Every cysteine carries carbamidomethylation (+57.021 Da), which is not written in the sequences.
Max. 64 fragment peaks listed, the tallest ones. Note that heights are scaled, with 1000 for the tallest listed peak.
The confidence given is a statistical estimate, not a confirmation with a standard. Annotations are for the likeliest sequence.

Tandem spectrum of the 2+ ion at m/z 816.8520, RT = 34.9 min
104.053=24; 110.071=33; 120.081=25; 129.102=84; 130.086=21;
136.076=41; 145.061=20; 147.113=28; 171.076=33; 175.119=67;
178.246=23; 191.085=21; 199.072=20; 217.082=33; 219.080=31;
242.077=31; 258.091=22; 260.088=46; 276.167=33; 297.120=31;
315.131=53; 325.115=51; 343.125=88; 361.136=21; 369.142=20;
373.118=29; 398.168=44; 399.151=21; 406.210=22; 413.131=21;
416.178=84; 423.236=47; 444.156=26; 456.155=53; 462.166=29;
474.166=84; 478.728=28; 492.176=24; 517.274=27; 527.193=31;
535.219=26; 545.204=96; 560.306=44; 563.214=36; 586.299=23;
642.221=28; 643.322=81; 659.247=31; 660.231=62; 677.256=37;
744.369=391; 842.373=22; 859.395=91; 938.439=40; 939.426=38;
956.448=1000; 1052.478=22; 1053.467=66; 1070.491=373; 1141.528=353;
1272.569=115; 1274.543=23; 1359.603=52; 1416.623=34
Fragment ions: 175.12 (y1 +R), 276.17 (y2 +T), 423.24 (y3 +F), 586.30 (y4 +Y), 643.32 (y5 +G), 744.37 (y6 +T), 859.40 (y7 +D), 956.45 (y8 +P), 478.73 (y8^2), 1070.49 (y9 +N), 1141.53 (y10 +A), 1272.57 (y11 +M), 1359.60 (y12 +S), 1416.62 (y13 +G), 217.08 (b2 +TD), 361.14 (b4 +GS), 492.18 (b5 +M), 563.21 (b6 +A), 677.26 (b7 +N), 406.21 (y3-NH3), 842.37 (y7-NH3), 938.44 (y8-H2O), 939.43 (y8-NH3), 1052.48 (y9-H2O), 1053.47 (y9-NH3), 199.07 (b2-H2O), 343.13 (b4-H2O), 474.17 (b5-H2O), 545.20 (b6-H2O), 659.25 (b7-H2O), 660.23 (b7-NH3), 535.22 (a6), 145.06 (internal-GS), 191.09 (internal-SM-CO), 219.08 (internal-SM), 242.08 (internal-DGS-H2O), 260.09 (internal-DGS), 398.17 (internal-ANPD), 104.05 (imm. M), 120.08 (imm. F), 136.08 (imm. Y)
Match: TDGSMANPDTGYFTR
Certainty: 99%
Other contenders: none
Modifications: none; Formula: C68H101N19O26S; Theoretical neutral mass: 1631.6886 Da; Mass error: +0.5 ppm; Explained intensity: 82%; Cleavages seen: 13 of 14; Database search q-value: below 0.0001; Precursor neutral mass: 1631.689 Da

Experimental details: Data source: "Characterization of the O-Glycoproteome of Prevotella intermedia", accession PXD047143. Sample origin: Prevotella intermedia ATCC 25611 = DSM 20706. Cleavage enzyme: trypsin. Which instrument? Orbitrap Fusion Lumos.